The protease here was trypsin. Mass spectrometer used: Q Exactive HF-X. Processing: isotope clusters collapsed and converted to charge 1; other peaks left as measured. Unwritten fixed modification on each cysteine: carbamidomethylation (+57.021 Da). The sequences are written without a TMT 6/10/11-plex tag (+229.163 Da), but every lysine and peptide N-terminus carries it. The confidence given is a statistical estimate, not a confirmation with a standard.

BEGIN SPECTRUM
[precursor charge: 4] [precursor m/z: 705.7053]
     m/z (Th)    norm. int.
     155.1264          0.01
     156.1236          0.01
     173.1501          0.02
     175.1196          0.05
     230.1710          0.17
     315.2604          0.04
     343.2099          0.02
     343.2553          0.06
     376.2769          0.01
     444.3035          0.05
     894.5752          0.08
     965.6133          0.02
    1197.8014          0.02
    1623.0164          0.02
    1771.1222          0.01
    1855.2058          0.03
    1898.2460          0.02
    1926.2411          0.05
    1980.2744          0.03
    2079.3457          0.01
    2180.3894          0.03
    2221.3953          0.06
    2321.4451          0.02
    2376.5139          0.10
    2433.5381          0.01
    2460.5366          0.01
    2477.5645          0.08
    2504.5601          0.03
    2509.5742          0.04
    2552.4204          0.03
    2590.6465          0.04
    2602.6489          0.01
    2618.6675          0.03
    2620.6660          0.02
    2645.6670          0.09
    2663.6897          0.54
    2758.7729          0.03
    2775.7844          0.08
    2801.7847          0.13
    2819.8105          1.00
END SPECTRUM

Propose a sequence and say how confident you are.
ITPVTVKAQTKAPPKPAR, 0.99

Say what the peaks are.
y1 at 175.1196 | whole tag at 230.1710 | a1 at 315.2604 | y3 at 343.2099 | b1 at 343.2553 | b2 at 444.3035 | y6 at 894.5752 | y7 at 965.6133 | b7 at 1197.8014 | y11 at 1623.0164 | b11 at 1855.2058 | a12 at 1898.2460 | b12 at 1926.2411 | y12 at 1980.2744 | y13 at 2079.3457 | y14 at 2180.3894 | y16 at 2376.5139 | p at 2819.8105

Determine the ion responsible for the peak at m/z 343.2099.
m/z 343.2099 is labelled y3, which refers to the last 3 residues (PAR), charge 1+.

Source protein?
Nucleolar and coiled-body phosphoprotein 1 (NOLC1, Q14978), residues 187 to 204.